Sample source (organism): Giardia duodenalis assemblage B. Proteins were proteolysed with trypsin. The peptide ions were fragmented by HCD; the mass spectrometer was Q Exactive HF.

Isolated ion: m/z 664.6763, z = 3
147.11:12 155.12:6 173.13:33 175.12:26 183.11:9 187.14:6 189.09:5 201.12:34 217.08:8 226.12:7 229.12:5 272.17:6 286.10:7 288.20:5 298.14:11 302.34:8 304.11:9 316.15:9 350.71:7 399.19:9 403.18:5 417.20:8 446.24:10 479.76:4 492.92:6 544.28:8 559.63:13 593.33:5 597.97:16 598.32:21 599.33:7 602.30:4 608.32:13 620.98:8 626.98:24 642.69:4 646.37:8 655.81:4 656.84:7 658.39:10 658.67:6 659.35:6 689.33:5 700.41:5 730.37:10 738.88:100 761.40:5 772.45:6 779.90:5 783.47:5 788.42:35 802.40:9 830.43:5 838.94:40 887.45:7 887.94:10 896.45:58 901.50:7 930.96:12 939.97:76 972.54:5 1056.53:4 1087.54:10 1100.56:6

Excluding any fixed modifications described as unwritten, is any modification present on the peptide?
No reportable modification.

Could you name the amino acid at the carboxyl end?
Arginine, written R.

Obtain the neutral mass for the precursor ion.
The expression (m/z − 1.00728) × 3 evaluates to 1991.007 Da.

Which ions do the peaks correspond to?
| m/z | ion |
|---|---|
| 175.12 | y1 +R |
| 350.71 | y6 2+ |
| 479.76 | y8 2+ +EE |
| 1087.54 | y9 +E |
| 544.28 | y9 2+ |
| 608.32 | y10 2+ +K |
| 738.88 | y12 2+ +FN |
| 788.42 | y13 2+ +V |
| 838.94 | y14 2+ +T |
| 559.63 | y14 3+ |
| 896.45 | y15 2+ +D |
| 597.97 | y15 3+ |
| 939.97 | y16 2+ +S |
| 626.98 | y16 3+ |
| 201.12 | b2 +LS |
| 316.15 | b3 +D |
| 417.20 | b4 +T |
| 656.84 | y11-NH3 2+ |
| 730.37 | y12-NH3 2+ |
| 779.90 | y13-NH3 2+ |
| 887.94 | y15-NH3 2+ |
| 930.96 | y16-H2O 2+ |
| 183.11 | b2-H2O |
| 298.14 | b3-H2O |
| 399.19 | b4-H2O |
| 887.45 | b8-H2O |
| 173.13 | a2 |
| 658.67 | precursor-H2O 3+ |
| 189.09 | internal-DT-CO |
| 217.08 | internal-DT |
| 286.10 | internal-SDT-H2O |
| 304.11 | internal-SDT |
| 403.18 | internal-SDTV |

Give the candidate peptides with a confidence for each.
LSDTVFNKEEENAALRR
Confidence: almost certain, 99%